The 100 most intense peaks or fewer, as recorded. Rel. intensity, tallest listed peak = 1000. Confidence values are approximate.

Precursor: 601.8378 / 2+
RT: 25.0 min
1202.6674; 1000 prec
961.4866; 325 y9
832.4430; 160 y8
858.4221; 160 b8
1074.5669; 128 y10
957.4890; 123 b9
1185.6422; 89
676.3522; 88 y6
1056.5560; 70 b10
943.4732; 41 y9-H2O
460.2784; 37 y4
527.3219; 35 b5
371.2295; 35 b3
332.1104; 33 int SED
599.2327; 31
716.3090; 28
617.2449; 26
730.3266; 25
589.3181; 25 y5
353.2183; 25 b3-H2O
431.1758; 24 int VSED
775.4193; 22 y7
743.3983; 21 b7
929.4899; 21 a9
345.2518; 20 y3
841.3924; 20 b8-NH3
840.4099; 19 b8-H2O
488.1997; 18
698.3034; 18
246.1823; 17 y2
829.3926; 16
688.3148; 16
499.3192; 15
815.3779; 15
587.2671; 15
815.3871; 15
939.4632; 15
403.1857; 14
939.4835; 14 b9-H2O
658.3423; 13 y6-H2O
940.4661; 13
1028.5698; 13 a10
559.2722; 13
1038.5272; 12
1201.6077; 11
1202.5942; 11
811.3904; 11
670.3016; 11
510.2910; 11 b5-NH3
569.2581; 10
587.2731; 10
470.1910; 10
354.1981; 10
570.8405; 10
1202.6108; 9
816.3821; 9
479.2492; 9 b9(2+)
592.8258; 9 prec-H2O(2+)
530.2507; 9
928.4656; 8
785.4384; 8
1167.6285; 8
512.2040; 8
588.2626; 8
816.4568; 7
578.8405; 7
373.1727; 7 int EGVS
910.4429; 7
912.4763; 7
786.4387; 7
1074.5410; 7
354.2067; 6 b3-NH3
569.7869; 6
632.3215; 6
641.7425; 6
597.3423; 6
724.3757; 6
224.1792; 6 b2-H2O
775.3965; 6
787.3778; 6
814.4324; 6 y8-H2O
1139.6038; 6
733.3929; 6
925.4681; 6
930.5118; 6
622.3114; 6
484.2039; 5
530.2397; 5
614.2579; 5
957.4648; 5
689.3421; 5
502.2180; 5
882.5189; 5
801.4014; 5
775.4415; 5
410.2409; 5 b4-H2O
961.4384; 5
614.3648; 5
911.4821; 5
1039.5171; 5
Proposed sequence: KLEGVSEDVVK
Estimated confidence: 0.99
Mods: none; Monoisotopic mass: 1201.6554 Da; Precursor error: +4.7 ppm; Intensity explained: 78%; Cleavages seen: 10 of 10; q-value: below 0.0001; Protein match: Ribosome-recycling factor (frr, A0A3M7TGY0); Observed mass: 1201.661 Da; Residues whose order the peaks leave open: none

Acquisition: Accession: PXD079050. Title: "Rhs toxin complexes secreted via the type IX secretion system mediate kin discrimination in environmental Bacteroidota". The sample was obtained from Chryseobacterium nematophagum. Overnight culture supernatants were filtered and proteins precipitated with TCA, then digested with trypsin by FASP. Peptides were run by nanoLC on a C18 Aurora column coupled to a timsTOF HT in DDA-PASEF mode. Sample conditions: material: culture supernatant (secreted proteins); time: overnight culture; extract: TCA precipitation. enzyme=trypsin. MS used: timsTOF HT.